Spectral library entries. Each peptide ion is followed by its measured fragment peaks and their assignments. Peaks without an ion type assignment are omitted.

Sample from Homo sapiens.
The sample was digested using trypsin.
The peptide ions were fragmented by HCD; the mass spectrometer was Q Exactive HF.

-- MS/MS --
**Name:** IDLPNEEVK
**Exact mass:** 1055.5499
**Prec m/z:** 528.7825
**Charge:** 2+
idx;peak_mz;int;assignment
1;84.045;64;Imm-E-H2O
2;84.081;88;Imm-K-NH3
3;86.097;1000;Imm-L/I
4;88.040;14;Imm-D
5;102.055;34;Imm-E
6;129.102;94;y1-H2O
7;130.086;42;y1-NH3
8;147.112;67;y1
9;183.149;16;int. LP-CO
10;201.123;266;a2
11;211.144;17;int. LP
12;212.103;61;int. PN
13;229.117;297;b2
14;244.092;13;int. NE
15;246.180;43;y2
16;341.144;61;int. PNE
17;357.211;18;y3-H2O
18;358.183;75;y6(2+)
19;373.134;22;int. NEE
20;375.223;18;y3
21;414.723;20;y7(2+)
22;470.186;102;int. PNEE
23;504.263;22;y4
24;569.254;42;int. PNEEV
25;618.308;36;y5
26;697.349;11;y6-H2O
27;715.359;266;y6
28;828.442;62;y7
29;943.467;32;y8
Confidence in the match: 0.99

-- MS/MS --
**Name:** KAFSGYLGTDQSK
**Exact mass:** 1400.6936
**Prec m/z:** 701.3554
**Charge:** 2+
idx;peak_mz;int;assignment
1;101.071;46;Imm-Q
2;101.108;96;a1
3;120.081;125;Imm-F
4;129.102;1000;y1-H2O
5;130.086;134;y1-NH3
6;136.076;347;Imm-Y
7;141.066;51;int. GT-H2O
8;147.113;204;y1
9;159.076;35;int. GT
10;182.129;46;b2-H2O
11;183.113;61;b2-NH3
12;200.140;130;b2
13;216.134;42;y2-H2O
14;234.145;149;y2
15;319.212;34;a3
16;329.198;56;b3-H2O
17;344.194;55;y3-H2O
18;345.176;64;y3-NH3
19;347.208;54;b3
20;362.203;125;y3
21;477.230;46;y4
22;635.301;286;y6
23;692.343;59;precursor-H2O(2+)
24;748.380;165;y7
25;767.402;46;b7
26;968.462;144;y9
27;1040.494;132;b10
28;1055.504;213;y10
29;1202.558;164;y11
30;1273.593;55;y12
31;1274.595;62;y12 M+1
Confidence in the match: 0.99